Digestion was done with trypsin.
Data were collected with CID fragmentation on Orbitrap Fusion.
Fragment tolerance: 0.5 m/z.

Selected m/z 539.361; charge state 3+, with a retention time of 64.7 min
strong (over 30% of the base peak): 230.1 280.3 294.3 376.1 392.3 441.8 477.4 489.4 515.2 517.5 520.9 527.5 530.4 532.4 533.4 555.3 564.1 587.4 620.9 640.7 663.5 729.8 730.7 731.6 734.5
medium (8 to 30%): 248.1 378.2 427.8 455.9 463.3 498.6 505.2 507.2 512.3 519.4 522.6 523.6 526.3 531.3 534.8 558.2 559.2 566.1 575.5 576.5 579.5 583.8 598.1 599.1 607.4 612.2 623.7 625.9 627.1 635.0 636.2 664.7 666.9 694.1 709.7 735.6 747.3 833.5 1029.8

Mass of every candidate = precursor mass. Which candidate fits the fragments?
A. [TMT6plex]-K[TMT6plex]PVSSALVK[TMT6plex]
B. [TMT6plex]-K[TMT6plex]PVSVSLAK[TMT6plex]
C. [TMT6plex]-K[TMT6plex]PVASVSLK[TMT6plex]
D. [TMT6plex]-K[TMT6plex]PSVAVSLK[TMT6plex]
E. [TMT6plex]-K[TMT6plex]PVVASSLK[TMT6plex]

E, [TMT6plex]-K[TMT6plex]PVVASSLK[TMT6plex]. The matched b and y ions number 8 for A, 9 for B, 13 for C, 10 for D and 16 for E.

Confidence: high, 99%
Assignments:
ion	m/z
y1	376.1
y2	489.4
y3	576.5
y4	663.5
y5	734.5
y6	833.5
y8	1029.8
y8^2+	515.2
b1	587.4
b1^2+	294.3
b3^2+	392.3
b4^2+	441.8
b5^2+	477.4
b6^2+	520.9
b8^2+	620.9
parent-H2O^3+	533.4
y4 13C	664.7
y5 13C	735.6